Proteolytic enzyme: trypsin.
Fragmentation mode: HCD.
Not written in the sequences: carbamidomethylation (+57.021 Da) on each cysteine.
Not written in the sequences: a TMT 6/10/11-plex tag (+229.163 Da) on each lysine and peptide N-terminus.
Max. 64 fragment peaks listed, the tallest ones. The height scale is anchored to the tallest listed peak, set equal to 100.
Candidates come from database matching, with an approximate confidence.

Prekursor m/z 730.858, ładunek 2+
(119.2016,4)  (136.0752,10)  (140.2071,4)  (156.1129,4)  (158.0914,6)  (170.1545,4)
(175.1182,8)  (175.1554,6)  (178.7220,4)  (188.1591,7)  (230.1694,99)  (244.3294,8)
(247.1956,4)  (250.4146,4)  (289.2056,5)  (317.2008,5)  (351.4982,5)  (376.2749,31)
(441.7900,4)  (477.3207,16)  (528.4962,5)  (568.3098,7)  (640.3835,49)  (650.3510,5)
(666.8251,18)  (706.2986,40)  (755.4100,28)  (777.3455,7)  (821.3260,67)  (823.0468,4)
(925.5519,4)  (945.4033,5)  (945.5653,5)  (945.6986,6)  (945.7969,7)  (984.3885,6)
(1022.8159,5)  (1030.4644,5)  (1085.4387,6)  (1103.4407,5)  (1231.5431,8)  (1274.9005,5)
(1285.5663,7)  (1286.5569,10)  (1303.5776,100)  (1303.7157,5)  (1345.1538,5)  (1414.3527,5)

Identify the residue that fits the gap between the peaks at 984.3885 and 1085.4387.
A gap of 101.0502 fits threonine (T), residue mass 101.0477.

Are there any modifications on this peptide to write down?
Modifications to report: none.

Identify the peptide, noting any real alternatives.
SNCDDYTK
Certainty: secure
Not ruled out: none

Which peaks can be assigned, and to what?
136.0752	Y immonium
230.1694	intact tag
289.2056	a1
317.2008	b1
376.2749	y1
477.3207	y2
640.3835	y3
706.2986	b4
755.4100	y4
821.3260	b5
984.3885	b6
1030.4644	y6
1085.4387	b7

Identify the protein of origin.
Uncharacterized protein (CHLRE_13g577352v5, A0A2K3D081), residues 643 to 650.

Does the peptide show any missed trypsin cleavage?
None were missed.

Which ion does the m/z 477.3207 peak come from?
Assignment for m/z 477.3207: y2, i.e. the last 2 residues (TK), charge 1+.